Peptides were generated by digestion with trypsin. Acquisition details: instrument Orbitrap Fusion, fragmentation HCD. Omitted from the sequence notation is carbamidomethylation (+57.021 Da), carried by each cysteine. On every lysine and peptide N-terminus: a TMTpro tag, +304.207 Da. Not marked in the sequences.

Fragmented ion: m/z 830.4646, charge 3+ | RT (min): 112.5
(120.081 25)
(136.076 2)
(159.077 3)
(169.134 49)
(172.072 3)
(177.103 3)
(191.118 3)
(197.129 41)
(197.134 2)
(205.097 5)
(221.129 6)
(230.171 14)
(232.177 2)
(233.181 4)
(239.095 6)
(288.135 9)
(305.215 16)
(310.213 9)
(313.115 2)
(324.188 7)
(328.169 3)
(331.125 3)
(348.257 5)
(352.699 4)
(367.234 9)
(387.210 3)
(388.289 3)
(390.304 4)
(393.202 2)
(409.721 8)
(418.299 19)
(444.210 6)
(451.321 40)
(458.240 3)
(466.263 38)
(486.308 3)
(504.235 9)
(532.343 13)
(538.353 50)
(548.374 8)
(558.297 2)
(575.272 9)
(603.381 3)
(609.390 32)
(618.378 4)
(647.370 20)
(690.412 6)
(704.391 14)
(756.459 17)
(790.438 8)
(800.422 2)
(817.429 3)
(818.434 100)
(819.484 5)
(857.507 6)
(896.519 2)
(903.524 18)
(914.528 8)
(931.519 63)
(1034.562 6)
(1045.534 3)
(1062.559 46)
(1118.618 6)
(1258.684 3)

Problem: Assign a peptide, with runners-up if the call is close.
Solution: LNDGNLMPVLGFGTFASK
ID confidence: near certain, 99%

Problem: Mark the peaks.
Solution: 818.434 (b5) | 931.519 (b6) | 538.353 (y2) | 169.134 (PV-CO internal) | 1062.559 (b7) | 197.129 (PV internal) | 451.321 (y1) | 609.390 (y3) | 120.081 (immonium F) | 647.370 (b3) | 418.299 (b1) | 903.524 (a6) | 756.459 (y4) | 305.215 (tag ion) | 704.391 (b4) | 532.343 (b2) | 310.213 (PVL internal) | 367.234 (PVLG internal) | 914.528 (y6) | 790.438 (a5) | 1034.562 (a7) | 857.507 (y5) | 1118.618 (y8) | 205.097 (GF internal) | 390.304 (a1) | 328.169 (MPV internal) | 172.072 (GN internal) | 1045.534 (b7-NH3) | 1258.684 (b9) | 177.103 (GF-CO internal) | 159.077 (GT internal) | 800.422 (b5-H2O) | 896.519 (y6-H2O)

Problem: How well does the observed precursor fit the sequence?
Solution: We calculate m/z 830.4621, so the error is +3.0 ppm.

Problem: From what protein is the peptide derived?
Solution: Aldo-keto reductase family 1 member C15 (Akr1c15, D3ZF77), residues 11 to 28; number of other genes with the same peptide: 2.

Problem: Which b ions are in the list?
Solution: b1, b2, b3, b4, b5, b6, b7 and b9.